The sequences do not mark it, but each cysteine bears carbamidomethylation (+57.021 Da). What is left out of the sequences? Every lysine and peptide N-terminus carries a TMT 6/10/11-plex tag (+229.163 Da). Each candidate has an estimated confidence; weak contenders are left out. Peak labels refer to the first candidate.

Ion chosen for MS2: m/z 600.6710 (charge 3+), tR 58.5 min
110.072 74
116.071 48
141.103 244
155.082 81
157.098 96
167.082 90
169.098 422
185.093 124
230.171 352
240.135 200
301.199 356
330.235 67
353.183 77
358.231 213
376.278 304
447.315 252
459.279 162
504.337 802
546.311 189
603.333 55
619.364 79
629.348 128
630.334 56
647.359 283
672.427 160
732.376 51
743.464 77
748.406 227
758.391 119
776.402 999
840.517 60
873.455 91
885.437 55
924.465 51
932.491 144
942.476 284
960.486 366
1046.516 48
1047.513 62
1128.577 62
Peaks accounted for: 376.278: y1, 447.315: y2, 504.337: y3, 301.199: y4 2+, 672.427: y5, 743.464: y6, 840.517: y7, 358.231: b1, 459.279: b2, 546.311: b3, 647.359: b4, 776.402: b5, 873.455: b6, 960.486: b7, 1128.577: b9, 629.348: b4-H2O, 630.334: b4-NH3, 758.391: b5-H2O, 942.476: b7-H2O, 330.235: a1, 619.364: a4, 748.406: a5, 932.491: a7, 141.103: int. PA-CO, 155.082: int. PG, 157.098: int. PS-CO, 167.082: int. PS-H2O, 169.098: int. PA, 185.093: int. PS, 240.135: int. PAA, 353.183: int. PSPA, 230.171: cleaved tag
Ranked matches:
1. QTSTEPSPAAPGAK	99%
Elemental formula: C72[13C]8H132N18[15N]2O26; Calculated monoisotopic mass: 1798.9831 Da; Species: Desulfitobacterium hafniense; Precursor neutral mass: 1798.991 Da

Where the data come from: The sample was sourced from Desulfitobacterium hafniense DCB-2. The sample: strain: DCB-2; material: cells; extract: OFF-Gel peptide fraction; fraction: 02. Proteolytic enzyme: trypsin. Run on Orbitrap Fusion Lumos, fragmented with HCD.